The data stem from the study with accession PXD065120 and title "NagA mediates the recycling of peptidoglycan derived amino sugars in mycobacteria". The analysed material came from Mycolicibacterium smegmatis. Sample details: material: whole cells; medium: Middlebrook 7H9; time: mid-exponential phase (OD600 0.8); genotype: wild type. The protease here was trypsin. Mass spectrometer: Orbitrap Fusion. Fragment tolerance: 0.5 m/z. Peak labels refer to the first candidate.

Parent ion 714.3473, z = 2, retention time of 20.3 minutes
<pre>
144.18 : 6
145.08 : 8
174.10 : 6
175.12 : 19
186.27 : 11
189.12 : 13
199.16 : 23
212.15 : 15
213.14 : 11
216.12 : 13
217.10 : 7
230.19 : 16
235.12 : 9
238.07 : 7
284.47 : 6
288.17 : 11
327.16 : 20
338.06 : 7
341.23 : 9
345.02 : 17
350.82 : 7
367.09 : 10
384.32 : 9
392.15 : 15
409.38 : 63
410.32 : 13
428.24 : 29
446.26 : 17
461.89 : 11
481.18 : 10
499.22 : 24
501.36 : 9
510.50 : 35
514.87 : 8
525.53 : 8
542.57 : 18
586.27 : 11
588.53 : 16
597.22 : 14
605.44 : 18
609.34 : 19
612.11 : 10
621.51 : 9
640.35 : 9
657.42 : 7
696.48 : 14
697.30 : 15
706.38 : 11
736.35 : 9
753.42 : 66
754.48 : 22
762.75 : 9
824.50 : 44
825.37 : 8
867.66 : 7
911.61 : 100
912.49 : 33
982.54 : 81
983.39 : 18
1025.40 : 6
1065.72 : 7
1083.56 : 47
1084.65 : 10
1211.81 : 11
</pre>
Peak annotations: 175.12 is y1 | 409.38 is y3 | 510.50 is y4 | 609.34 is y5 | 696.48 is y6 | 753.42 is y7 | 824.50 is y8 | 911.61 is y9 | 982.54 is y10 | 1083.56 is y11 | 542.57 is y11 2+ | 217.10 is b2 | 446.26 is b4 | 392.15 is y3-NH3 | 1065.72 is y11-H2O | 199.16 is b2-H2O | 327.16 is b3-H2O | 428.24 is b4-H2O | 499.22 is b5-H2O | 586.27 is b6-H2O | 189.12 is a2 | 410.32 is y3 isotope | 754.48 is y7 isotope | 825.37 is y8 isotope | 912.49 is y9 isotope | 983.39 is y10 isotope | 1084.65 is y11 isotope
Candidate: DTQTASAGSVTPHR
Match probability: 99%
Calculated mass: 1426.6801 Da | Matched intensity: 67% | Bonds covered: 11 of 13 | Protein's organism: Mycolicibacterium smegmatis | Precursor neutral mass: 1426.680 Da | Order taken from the database: D1-T2, P12-H13